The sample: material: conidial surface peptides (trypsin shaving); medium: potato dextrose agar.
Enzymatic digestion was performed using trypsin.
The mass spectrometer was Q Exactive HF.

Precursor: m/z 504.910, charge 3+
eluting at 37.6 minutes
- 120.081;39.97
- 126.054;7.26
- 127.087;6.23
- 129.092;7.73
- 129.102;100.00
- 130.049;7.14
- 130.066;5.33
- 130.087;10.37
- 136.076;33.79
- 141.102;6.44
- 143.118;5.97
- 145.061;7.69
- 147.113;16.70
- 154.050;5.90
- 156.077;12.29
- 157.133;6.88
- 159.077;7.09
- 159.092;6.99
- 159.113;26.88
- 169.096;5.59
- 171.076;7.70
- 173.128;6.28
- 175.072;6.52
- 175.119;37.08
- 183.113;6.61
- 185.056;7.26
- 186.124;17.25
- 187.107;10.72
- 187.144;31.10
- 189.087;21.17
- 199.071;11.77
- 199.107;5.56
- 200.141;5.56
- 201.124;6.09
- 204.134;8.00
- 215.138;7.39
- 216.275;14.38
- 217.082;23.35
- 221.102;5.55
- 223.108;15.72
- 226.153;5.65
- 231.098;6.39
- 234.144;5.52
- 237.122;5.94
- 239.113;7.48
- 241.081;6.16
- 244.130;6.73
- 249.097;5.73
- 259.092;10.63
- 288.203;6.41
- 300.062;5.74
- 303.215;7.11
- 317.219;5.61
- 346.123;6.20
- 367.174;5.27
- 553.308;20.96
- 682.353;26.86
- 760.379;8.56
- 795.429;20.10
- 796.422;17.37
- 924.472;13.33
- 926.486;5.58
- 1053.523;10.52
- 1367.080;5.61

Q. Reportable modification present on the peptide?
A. No modification to report.

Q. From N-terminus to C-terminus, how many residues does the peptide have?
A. It contains 13 residues.

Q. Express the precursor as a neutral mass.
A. First m/z − 1.00728, then × 3: 1511.708 Da.

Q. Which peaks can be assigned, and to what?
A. y1 at 175.119 | y2 at 303.215 | y4 at 553.308 | y5 at 682.353 | y6 at 795.429 | y7 at 924.472 | y8 at 1053.523 | b2 at 145.061 | b3 at 244.130 | int(SEE) at 346.123 | imm(Y) at 136.076

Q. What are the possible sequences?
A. SGVSEEELESYKR
Match probability: 0.99

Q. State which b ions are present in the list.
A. b2 and b3.

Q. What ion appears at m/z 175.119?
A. m/z 175.119 is assigned as y1, that is, the last residue (R), charge 1+.

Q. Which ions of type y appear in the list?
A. y1, y2, y4, y5, y6, y7 and y8.